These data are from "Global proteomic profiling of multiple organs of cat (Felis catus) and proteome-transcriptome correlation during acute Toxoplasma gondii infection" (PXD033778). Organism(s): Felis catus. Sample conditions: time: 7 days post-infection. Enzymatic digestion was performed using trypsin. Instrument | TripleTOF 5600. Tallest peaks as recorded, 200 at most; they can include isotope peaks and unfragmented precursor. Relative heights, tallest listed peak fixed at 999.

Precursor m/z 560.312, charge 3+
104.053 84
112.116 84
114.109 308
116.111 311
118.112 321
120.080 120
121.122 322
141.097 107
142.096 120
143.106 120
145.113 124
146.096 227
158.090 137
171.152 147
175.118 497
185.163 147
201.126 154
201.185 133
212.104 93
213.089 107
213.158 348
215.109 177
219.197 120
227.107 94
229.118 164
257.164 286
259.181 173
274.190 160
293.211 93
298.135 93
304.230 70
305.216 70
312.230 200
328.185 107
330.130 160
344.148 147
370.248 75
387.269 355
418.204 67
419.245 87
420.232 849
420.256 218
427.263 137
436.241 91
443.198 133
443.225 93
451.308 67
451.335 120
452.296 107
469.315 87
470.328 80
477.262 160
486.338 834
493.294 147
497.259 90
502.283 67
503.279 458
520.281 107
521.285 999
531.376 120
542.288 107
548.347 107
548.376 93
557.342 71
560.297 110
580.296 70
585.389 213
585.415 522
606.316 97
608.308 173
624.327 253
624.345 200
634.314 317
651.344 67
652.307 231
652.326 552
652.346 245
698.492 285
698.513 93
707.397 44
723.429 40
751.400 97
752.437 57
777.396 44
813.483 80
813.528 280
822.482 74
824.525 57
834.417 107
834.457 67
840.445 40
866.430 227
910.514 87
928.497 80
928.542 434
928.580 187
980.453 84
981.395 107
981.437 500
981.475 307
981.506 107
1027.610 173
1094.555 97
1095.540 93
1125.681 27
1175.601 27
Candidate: (+304.21)-DTMVDDLVVLVR - firm, 99%
Chemical formula: C66[13C]7H127N18[15N]O23S; Cleavages seen: 11 of 11; Organism: Felis catus
Assignments:
m/z 104.053: immonium M
m/z 114.109: tag reporter
m/z 116.111: tag reporter
m/z 118.112: tag reporter
m/z 121.122: tag reporter
m/z 158.090: y1-NH3
m/z 175.118: y1
m/z 185.163: int. LV-CO
m/z 213.158: int. LV
m/z 229.118: int. DL
m/z 257.164: y2-NH3
m/z 274.190: y2
m/z 293.211: y5^2
m/z 312.230: int. LVV
m/z 328.185: int. DLV
m/z 330.130: int. VDD
m/z 370.248: y3-NH3
m/z 387.269: y3
m/z 420.232: b1
m/z 469.315: y4-NH3
m/z 486.338: y4
m/z 493.294: a2
m/z 503.279: b2-H2O
m/z 521.285: b2
m/z 585.415: y5
m/z 624.327: a3
m/z 634.314: b3-H2O
m/z 652.326: b3
m/z 698.492: y6
m/z 751.400: b4
m/z 813.528: y7
m/z 866.430: b5
m/z 928.542: y8
m/z 981.437: b6
m/z 1027.610: y9
m/z 1094.555: b7
m/z 1175.601: b8-H2O